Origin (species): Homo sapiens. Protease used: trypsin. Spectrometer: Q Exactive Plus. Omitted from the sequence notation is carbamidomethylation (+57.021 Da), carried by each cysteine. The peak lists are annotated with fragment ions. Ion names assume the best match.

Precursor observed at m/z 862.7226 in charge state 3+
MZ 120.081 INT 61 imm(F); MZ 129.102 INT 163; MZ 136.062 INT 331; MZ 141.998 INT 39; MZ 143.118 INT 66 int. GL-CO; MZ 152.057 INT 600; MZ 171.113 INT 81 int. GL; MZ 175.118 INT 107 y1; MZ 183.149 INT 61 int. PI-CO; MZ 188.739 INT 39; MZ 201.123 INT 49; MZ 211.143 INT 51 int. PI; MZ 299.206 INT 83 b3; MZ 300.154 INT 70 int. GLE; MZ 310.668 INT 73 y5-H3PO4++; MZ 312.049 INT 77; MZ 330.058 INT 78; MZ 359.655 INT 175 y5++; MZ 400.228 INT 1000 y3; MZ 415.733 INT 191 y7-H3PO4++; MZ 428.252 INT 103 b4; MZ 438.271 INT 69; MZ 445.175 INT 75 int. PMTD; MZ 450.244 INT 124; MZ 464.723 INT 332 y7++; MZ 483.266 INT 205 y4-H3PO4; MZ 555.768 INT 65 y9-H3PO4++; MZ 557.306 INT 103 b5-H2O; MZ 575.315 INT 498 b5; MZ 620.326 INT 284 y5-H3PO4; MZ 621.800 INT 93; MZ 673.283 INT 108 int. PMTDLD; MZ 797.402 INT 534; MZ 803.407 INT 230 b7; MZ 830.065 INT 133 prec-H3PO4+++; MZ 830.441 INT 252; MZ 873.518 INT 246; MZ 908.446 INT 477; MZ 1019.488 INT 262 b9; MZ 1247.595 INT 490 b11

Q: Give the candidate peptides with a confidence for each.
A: KGLEFPMTDLDMLS[Phospho]PIHT[Phospho]PQR
Probability: 99%